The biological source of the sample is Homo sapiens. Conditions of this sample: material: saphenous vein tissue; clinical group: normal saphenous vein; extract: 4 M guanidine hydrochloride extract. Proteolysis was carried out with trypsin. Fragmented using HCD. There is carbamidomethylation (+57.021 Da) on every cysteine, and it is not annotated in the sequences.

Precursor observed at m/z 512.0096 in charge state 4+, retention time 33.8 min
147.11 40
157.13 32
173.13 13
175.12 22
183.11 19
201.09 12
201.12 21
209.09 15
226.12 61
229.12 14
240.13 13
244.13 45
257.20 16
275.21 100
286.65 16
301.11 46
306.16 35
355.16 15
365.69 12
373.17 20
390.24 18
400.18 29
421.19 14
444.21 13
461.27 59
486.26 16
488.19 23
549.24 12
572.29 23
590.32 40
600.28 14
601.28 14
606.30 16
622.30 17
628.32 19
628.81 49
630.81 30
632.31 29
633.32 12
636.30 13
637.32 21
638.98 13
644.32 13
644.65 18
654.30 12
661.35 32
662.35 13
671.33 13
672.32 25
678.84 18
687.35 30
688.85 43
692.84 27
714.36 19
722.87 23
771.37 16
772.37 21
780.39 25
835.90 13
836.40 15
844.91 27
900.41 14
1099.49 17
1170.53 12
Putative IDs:
1. LDKEN[+0.9840]AIDRAEQAEADKK - 0.50
2. LDKEN[+0.9840]ALDRAEQAEADKK - 0.50
Leucine and isoleucine cannot be told apart here.
Fragment matches under the best match:
147.11 40 y1+
157.13 32 unknown
173.13 13 unknown
175.12 22 unknown
183.11 19 unknown
201.09 12 int(AE)
201.12 21 a2+
209.09 15 unknown
226.12 61 unknown
229.12 14 b2+
240.13 13 unknown
244.13 45 int(DK)
257.20 16 y2-H2O+
275.21 100 y2+
286.65 16 y5-H2O++
301.11 46 unknown
306.16 35 unknown
355.16 15 int(DKE-H2O)
365.69 12 unknown
373.17 20 int(DKE)
390.24 18 y3+
400.18 29 int(AEQA)
421.19 14 unknown
444.21 13 int(KEN[+0.9840]A)
461.27 59 y4+
486.26 16 b4+
488.19 23 unknown
549.24 12 unknown
572.29 23 unknown
590.32 40 y5+
600.28 14 unknown
601.28 14 b5+
606.30 16 y16+++
622.30 17 y11-NH3++
628.32 19 unknown
628.81 49 b11++
630.81 30 y11++
632.31 29 unknown
633.32 12 unknown
636.30 13 unknown
637.32 21 unknown
638.98 13 unknown
644.32 13 y6-NH3+
644.65 18 y17+++
654.30 12 b6-H2O+
661.35 32 y6+
662.35 13 unknown
671.33 13 unknown
672.32 25 b6+
678.84 18 y12-NH3++
687.35 30 y12++
688.85 43 unknown
692.84 27 b12++
714.36 19 y13-NH3++
722.87 23 y13++
771.37 16 unknown
772.37 21 unknown
780.39 25 y14++
835.90 13 y15-H2O++
836.40 15 y15-NH3++
844.91 27 y15++
900.41 14 unknown
1099.49 17 unknown
1170.53 12 unknown